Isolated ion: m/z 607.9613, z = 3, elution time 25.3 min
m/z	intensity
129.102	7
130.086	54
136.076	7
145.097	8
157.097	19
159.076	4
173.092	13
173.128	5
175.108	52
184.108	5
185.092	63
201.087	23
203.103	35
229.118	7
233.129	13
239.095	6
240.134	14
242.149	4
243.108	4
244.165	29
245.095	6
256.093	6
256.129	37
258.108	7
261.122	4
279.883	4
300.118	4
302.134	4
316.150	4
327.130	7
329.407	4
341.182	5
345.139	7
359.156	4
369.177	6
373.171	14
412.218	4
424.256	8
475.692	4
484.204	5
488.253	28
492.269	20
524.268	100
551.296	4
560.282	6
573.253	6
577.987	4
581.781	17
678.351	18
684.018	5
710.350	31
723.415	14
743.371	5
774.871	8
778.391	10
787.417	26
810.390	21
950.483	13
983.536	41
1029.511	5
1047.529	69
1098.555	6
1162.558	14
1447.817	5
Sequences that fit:
#1 TTAEGSIDPYGNKPM[+15.9949]PK (almost certain, 99%)
Mods: oxidation on M15; Formula: C78H124N20O28S; Mass error: +0.3 ppm; Bonds covered: 9 of 16; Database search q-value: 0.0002; Order not fixed by the main ion series: G5-I7, G11-K13, P14-M15, P16-K17
Peak labels:
129.102	7	y1-H2O+
130.086	54	y1-NH3+
136.076	7	Y immonium
145.097	8	int. TA-CO
157.097	19	unknown
159.076	4	unknown
173.092	13	int. TA
173.128	5	unknown
175.108	52	a2+
184.108	5	unknown
185.092	63	b2-H2O+
201.087	23	int. AE
203.103	35	b2+
229.118	7	int. ID
233.129	13	int. PY-CO
239.095	6	unknown
240.134	14	unknown
242.149	4	unknown
243.108	4	unknown
244.165	29	y2+
245.095	6	int. PM[+15.9949]
256.093	6	unknown
256.129	37	b3-H2O+
258.108	7	int. AEG
261.122	4	int. PY
279.883	4	unknown
300.118	4	unknown
302.134	4	int. TAE
316.150	4	int. SID
327.130	7	unknown
329.407	4	unknown
341.182	5	unknown
345.139	7	int. AEGS
359.156	4	int. TAEG
369.177	6	unknown
373.171	14	int. GSID
412.218	4	unknown
424.256	8	y4-CH4SO+
475.692	4	unknown
484.204	5	unknown
488.253	28	y4+
492.269	20	y9-CH4SO++
524.268	100	y9++
551.296	4	unknown
560.282	6	int. PYGNK
573.253	6	unknown
577.987	4	unknown
581.781	17	y10++
678.351	18	y13-CH4SO++
684.018	5	unknown
710.350	31	y13++
723.415	14	y7-CH4SO+
743.371	5	unknown
774.871	8	y14++
778.391	10	y15-CH4SO++
787.417	26	y7+
810.390	21	y15++
950.483	13	y8+
983.536	41	y9-CH4SO+
1029.511	5	unknown
1047.529	69	y9+
1098.555	6	y10-CH4SO+
1162.558	14	y10+
1447.817	5	unknown

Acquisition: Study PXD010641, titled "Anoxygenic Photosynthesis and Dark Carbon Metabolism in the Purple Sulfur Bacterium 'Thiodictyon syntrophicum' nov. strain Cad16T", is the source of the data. Sample species: Candidatus Thiodictyon syntrophicum str. Cad16. Recorded for this sample: strain: Cad16T; genome: GCA_002813775.1; material: cells from in situ dialysis bag culture; medium: autotrophic Pfennig's medium II; setting: Lake Cadagno chemocline, in situ. Peptides were generated by digestion with trypsin. Tandem mass spectra were obtained on Q Exactive by means of HCD fragmentation.